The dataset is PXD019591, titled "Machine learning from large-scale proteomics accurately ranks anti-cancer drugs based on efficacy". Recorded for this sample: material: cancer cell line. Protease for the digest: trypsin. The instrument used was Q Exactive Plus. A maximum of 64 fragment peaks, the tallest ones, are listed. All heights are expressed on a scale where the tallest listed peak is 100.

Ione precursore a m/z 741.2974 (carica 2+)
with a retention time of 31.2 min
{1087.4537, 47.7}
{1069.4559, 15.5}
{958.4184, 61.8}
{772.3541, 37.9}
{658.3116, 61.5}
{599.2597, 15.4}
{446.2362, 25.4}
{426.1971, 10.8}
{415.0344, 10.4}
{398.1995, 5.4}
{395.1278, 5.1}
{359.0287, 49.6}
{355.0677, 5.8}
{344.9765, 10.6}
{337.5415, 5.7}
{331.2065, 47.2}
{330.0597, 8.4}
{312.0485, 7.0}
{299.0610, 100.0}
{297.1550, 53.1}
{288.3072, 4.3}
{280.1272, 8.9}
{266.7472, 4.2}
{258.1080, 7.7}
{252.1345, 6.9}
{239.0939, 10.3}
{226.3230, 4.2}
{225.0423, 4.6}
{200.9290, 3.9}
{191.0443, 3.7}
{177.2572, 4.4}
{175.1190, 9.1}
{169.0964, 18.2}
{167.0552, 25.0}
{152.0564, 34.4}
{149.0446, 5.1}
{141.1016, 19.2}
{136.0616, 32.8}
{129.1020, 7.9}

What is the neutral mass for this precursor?
1480.580 Da, found by subtracting 1.00728 from the m/z and multiplying the difference by 2.

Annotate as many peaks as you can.
175.1190 y1 +R, 331.2065 y3 +GV, 446.2362 y4 +D, 658.3116 y6 +PD, 772.3541 y7 +N, 958.4184 y9 +GE, 1087.4537 y10 +E, 395.1278 b3 +S(+79.97)VQ, 1069.4559 y10-H2O, 599.2597 y11-H2O^2+, 169.0964 b2-H3PO4, 297.1550 b3-H3PO4, 426.1971 b4-H3PO4, 258.1080 int(QE)

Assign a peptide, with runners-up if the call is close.
* S(+79.97)VQEGENPDDGVR: 0.99

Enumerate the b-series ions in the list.
b3.

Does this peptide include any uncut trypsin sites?
Zero missed sites.